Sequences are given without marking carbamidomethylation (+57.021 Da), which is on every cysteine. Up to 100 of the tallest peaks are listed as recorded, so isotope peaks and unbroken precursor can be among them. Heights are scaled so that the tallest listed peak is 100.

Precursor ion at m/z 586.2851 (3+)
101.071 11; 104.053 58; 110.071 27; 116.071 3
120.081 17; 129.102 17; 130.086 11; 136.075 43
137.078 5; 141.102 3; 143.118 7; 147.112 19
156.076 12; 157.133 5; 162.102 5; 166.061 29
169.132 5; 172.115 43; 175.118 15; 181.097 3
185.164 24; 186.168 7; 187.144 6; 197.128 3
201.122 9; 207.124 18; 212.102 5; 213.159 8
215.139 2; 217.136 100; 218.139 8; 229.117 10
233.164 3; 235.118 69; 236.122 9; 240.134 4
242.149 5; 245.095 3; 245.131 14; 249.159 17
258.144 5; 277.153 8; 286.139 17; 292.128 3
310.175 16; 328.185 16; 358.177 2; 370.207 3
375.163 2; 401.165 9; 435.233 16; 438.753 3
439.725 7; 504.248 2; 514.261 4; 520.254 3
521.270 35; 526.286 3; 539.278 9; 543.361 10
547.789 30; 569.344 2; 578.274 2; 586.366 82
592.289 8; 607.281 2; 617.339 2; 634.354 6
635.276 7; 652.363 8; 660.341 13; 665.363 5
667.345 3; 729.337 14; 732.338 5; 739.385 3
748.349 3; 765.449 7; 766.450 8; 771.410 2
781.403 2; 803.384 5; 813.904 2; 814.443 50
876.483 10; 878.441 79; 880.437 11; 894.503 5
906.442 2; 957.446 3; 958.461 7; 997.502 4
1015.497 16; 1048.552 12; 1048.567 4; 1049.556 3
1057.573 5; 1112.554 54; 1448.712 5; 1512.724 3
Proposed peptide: MLDGLDPHPM(ox)LPNYK
Confidence: 99%
Mods: oxidation on M10 | Elemental formula: C78H121N19O23S2 | Theoretical neutral mass: 1755.8324 Da | Share of listed intensity explained: 57% | Cleavages seen: 8 of 14 | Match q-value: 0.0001 | Order taken from the database: M1-L2, D3-D6, P9-M10, P12-N13
Assigned peaks:
mz,ion
104.053,imm. M
110.071,imm. H
129.102,y1-H2O
130.086,y1-NH3
136.075,imm. Y
137.078,imm. Y iso1
147.112,y1
201.122,internal-LD-CO
207.124,internal-PH-CO
212.102,internal-PN
217.136,a2
218.139,a2 iso1
229.117,internal-LD
235.118,internal-PH
236.122,internal-PH iso1
245.095,internal-PM(ox)
245.131,b2
286.139,internal-LDG
310.175,y2
358.177,internal-PM(ox)L
375.163,internal-PNY
401.165,internal-DGLD
439.725,y7^2
504.248,y4-NH3
521.270,y4
592.289,internal-PHPM(ox)L
634.354,y5
732.338,internal-PM(ox)LPNY
748.349,y13-NH3^2
814.443,y7-CH4SO
878.441,y7
1015.497,y8
1048.552,y9-CH4SO
1049.556,y9-CH4SO iso1
1112.554,y9
1448.712,y13-CH4SO

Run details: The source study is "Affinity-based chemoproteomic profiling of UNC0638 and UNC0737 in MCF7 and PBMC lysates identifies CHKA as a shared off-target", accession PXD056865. The biological material was derived from Homo sapiens. Sample conditions: strain: peripheral blood mononuclear cells; material: whole cell lysate; extract: affinity pull-down on immobilised UNC0965 (biotinylated UNC0638). Proteins were digested with trypsin. The mass spectrometer used for acquisition was Q Exactive. Fragments with a clear isotope pattern were recalculated as singly charged ions.